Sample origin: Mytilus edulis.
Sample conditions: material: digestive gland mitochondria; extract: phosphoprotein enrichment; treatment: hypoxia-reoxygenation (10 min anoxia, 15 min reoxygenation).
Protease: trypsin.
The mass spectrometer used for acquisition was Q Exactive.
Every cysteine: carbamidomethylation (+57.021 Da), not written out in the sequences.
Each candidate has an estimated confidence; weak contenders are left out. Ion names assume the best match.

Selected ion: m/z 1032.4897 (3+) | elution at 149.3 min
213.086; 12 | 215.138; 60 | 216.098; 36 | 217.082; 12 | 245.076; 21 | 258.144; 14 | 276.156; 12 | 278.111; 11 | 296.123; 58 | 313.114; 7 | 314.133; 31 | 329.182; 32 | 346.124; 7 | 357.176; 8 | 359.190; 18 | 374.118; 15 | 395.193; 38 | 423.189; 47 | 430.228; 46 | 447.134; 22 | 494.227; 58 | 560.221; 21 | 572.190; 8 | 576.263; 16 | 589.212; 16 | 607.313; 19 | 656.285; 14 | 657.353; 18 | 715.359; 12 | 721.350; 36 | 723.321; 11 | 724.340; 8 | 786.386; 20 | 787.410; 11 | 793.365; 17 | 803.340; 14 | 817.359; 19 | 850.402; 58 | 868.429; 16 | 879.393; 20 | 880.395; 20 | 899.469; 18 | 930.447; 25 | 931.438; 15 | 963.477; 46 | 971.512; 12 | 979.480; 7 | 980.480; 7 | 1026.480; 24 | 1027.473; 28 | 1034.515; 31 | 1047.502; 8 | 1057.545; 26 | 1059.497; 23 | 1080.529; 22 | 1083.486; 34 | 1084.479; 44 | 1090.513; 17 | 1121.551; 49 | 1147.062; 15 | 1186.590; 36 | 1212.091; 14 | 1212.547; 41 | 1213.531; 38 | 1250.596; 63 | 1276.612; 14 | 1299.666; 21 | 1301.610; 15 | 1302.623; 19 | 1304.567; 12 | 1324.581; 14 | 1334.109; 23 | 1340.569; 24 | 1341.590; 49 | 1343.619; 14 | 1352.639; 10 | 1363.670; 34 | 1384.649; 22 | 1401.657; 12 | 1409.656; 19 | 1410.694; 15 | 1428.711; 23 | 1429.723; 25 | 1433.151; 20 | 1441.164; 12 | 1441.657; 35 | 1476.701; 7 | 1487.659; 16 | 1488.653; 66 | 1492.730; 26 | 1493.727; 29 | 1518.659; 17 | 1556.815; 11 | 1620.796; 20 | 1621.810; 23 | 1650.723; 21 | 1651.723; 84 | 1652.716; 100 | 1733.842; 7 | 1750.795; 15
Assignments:
  276.156 y2 +EK
  423.189 y3 +M(ox)
  494.227 y4 +A
  607.313 y5 +I
  721.350 y6 +N
  850.402 y7 +E
  963.477 y8 +I
  1034.515 y9 +A
  1121.551 y10 +S
  1250.596 y11 +E
  1363.670 y12 +I
  1492.730 y13 +E
  1620.796 y14 +K
  1090.513 y19(2+)
  1147.062 y20(2+) +L
  1441.164 y25(2+)
  215.138 b2 +TL
  329.182 b3 +N
  430.228 b4 +T
  803.340 b7 +DEE
  1301.610 b23(2+)
  258.144 y2-H2O
  359.190 y3-CH4SO
  657.353 y6-CH4SO
  1057.545 y10-CH4SO
  1186.590 y11-CH4SO
  1428.711 y13-CH4SO
  1556.815 y14-CH4SO
  980.480 y17-H2O(2+)
  656.285 b6-H2O
  793.365 b14-H2O(2+)
  1401.657 b25-H2O(2+)
  1026.480 precursor-H2O(3+)
  346.124 internal-TDE
  357.176 internal-IEN
  374.118 internal-DEE
  447.134 internal-SDED
  1429.723 y13-CH4SO M+1
  1441.657 y25(2+) M+1
  1493.727 y13 M+1
  1621.810 y14 M+1
Candidates, best first: {"TLNTDEELSDEDLKEIESAIENIAM(ox)EK": "very strong"}
Modified residues: oxidation on M25
Error: +2.8 ppm
Intensity explained: 44%
Bonds covered: 18 of 26
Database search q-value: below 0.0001
From protein: Mitochondrial proton/calcium exchanger protein (MEDL_37658, A0A8S3T1Q3)
Location: 497-523